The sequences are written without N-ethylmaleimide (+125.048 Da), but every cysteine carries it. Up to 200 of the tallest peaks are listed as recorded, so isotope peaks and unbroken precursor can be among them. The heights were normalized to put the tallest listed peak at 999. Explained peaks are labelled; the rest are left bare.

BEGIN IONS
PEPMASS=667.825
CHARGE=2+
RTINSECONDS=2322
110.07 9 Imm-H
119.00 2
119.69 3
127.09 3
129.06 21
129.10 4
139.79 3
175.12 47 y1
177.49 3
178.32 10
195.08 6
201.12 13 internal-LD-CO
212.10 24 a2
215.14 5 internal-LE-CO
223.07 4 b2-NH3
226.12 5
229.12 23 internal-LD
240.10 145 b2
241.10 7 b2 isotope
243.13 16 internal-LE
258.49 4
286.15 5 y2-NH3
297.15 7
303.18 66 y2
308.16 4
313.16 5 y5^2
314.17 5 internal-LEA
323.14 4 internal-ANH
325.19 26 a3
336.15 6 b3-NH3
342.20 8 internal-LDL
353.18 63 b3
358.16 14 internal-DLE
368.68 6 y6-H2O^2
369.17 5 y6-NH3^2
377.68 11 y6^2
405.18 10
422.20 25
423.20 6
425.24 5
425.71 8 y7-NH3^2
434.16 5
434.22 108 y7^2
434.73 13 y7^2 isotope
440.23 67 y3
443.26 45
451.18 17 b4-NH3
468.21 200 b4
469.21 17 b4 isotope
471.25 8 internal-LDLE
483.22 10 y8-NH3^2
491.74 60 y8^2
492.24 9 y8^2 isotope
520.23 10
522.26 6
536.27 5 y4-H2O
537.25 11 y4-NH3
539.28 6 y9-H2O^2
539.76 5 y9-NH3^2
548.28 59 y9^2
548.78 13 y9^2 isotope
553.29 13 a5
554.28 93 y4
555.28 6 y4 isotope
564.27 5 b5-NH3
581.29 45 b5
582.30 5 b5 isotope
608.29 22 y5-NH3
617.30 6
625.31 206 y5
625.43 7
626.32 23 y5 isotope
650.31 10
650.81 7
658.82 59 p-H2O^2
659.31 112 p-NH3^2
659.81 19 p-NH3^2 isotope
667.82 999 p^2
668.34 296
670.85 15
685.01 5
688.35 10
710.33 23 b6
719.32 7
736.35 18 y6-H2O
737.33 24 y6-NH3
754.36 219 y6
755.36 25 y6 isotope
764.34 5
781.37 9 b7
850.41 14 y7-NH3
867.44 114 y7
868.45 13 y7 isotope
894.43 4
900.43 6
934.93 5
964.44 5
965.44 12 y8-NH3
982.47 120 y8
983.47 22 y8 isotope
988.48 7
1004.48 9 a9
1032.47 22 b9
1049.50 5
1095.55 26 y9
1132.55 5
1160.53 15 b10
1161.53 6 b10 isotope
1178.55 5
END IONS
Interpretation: [-17.0265]-QQLDLEANHQR, probability 0.99
Calculated mass: 1333.6375 Da; Explained intensity: 85%; Cleavages seen: 9 of 10; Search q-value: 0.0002; Measured neutral mass: 1333.635 Da; Order not shown by the fragments: Q1-Q2

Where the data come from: Species listed for the study: Yarrowia lipolytica and Rhodotorula toruloides. The sample: strain: IFO0880; material: cells; method: label-free data-dependent acquisition, Orbitrap Fusion Lumos. Digest: trypsin. Precursors were fragmented using HCD.